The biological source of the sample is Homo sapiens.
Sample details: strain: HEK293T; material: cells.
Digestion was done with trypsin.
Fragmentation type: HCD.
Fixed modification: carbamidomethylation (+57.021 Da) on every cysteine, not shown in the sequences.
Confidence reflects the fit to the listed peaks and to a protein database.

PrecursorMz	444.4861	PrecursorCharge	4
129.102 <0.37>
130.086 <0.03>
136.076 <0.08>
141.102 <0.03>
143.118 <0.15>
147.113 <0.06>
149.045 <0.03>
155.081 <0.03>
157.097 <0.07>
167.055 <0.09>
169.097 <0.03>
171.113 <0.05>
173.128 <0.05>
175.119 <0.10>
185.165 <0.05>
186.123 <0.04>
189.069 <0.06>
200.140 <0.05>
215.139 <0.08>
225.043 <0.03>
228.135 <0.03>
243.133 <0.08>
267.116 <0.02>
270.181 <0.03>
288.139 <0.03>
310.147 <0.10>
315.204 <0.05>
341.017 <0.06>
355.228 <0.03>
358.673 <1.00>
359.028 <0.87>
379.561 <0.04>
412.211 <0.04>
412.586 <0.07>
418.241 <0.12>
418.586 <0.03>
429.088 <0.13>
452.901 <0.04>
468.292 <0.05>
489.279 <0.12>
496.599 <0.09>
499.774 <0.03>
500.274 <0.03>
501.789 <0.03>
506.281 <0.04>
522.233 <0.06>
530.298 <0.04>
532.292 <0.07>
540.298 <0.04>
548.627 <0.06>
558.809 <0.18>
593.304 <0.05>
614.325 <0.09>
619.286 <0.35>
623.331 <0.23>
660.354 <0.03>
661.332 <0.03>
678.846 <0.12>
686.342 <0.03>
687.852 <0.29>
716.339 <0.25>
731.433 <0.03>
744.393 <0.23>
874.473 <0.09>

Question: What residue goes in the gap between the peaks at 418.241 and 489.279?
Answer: The difference is 71.038, which corresponds to alanine (A), residue mass 71.037.

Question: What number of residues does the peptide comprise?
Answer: 18 residues.

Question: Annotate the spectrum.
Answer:
175.119	y1+ +R
418.241	y4+ +GSV
489.279	y5+ +A
874.473	y9+
501.789	y10++ +K
530.298	y11++ +G
558.809	y12++ +G
623.331	y13++ +E
687.852	y14++ +E
744.393	y15++ +L
496.599	y15+++
548.627	y17+++ +GV
189.069	b2+ +MG
288.139	b3+ +V
614.325	y13-H2O++
678.846	y14-H2O++
270.181	internal GVL

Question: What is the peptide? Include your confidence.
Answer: MGVLEEGGKGKEAAGSVR, 99%

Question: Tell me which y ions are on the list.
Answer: y1, y4, y5, y9, y10, y11, y12, y13, y14, y15 and y17.